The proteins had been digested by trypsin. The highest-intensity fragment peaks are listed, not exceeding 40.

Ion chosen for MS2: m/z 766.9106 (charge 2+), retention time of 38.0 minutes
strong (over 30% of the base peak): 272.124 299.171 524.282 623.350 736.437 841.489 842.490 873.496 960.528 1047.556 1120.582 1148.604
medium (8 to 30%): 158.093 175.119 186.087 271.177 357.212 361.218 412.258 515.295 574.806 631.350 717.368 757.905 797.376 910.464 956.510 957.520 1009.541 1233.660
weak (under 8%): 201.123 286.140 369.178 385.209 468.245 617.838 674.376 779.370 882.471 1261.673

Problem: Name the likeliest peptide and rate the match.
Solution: {"VGDLTSSHIVYSVR": "very high, 99%"}

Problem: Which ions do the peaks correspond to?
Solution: 158.093: y1-NH3 | 175.119: y1 | 272.124: b3 | 286.140: GDL internal | 357.212: a4 | 361.218: y3 | 385.209: b4 | 468.245: b5-H2O | 524.282: y4 | 574.806: y10 2+ | 623.350: y5 | 631.350: y11 2+ | 717.368: y13 2+ | 736.437: y6 | 757.905: p-H2O 2+ | 779.370: b8-H2O | 797.376: b8 | 873.496: y7 | 882.471: a9 | 910.464: b9 | 960.528: y8 | 1009.541: b10 | 1047.556: y9 | 1148.604: y10 | 1261.673: y11
Probable second peptide in the scan: NALLYDPTKPVGSR/2 at m/z 765.92, with 186.087: b2 | 299.171: b3 | 412.258: b4 | 515.295: y5 | 841.489: y8 | 956.510: y9